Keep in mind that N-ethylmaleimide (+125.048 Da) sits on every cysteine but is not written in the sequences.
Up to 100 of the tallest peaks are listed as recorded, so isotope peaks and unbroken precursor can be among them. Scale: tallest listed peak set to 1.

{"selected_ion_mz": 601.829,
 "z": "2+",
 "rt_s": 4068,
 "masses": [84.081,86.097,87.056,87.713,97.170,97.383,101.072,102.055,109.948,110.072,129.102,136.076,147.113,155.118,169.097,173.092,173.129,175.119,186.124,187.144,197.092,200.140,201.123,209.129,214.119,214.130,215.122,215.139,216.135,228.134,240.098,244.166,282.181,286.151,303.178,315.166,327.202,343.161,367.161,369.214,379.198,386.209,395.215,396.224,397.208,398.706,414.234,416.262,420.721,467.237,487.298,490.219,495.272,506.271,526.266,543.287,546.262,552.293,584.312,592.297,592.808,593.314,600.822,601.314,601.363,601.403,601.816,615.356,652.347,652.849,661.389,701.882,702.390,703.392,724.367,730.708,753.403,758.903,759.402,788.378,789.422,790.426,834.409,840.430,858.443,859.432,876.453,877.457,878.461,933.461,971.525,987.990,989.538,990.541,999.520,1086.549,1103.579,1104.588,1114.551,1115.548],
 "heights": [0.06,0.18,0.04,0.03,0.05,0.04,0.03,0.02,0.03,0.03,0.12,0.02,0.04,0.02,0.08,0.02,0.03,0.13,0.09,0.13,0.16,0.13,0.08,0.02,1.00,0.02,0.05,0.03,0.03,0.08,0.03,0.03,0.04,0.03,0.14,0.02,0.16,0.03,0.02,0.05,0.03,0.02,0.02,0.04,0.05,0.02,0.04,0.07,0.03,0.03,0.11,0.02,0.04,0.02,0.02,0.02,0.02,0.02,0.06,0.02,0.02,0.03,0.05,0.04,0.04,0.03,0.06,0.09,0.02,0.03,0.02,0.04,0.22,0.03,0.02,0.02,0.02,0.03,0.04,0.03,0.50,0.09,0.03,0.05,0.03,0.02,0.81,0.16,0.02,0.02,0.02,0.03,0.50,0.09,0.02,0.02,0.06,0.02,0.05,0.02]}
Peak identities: 214.119 b2 | 876.453 y8 | 789.422 y7 | 989.538 y9 | 702.390 y6 | 86.097 imm(L/I) | 877.457 y8 isotope | 197.092 b2-NH3 | 327.202 b3 | 303.178 y2 | 175.119 y1 | 200.140 int. NL-CO | 487.298 y4 | 990.541 y9 isotope | 186.124 a2 | 790.426 y7 isotope | 615.356 y5 | 201.123 int. LS | 228.134 int. NL | 416.262 y3 | 1103.579 y10 | 215.122 b2 isotope | 397.208 b4-NH3 | 87.056 imm(N) | 396.224 b4-H2O | 414.234 b4 | 495.272 y9^2+ | 703.392 y6 isotope | 593.314 precursor-NH3^2+ | 173.129 int. LS-CO | 858.443 y8-H2O | 286.151 y2-NH3 | 101.072 imm(Q) | 386.209 y7-H2O^2+ | 315.166 int. NLS | 971.525 y9-H2O | 878.461 y8 2nd isotope | 552.293 y10^2+ | 543.287 y10-H2O^2+ | 1104.588 y10 isotope | 1086.549 y10-NH3 | 395.215 y7^2+ | 859.432 y8-NH3
Peptide call: VNLSSSQAIQR
Match probability: 99%
Other candidates: none close
Calculated mass: 1201.6415 Da
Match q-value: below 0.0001
Observed mass: 1201.643 Da

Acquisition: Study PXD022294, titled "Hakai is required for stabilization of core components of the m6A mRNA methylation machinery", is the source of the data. The sample was sourced from Drosophila melanogaster. Protease used: trypsin. Instrument: Q Exactive Plus; fragmentation: HCD.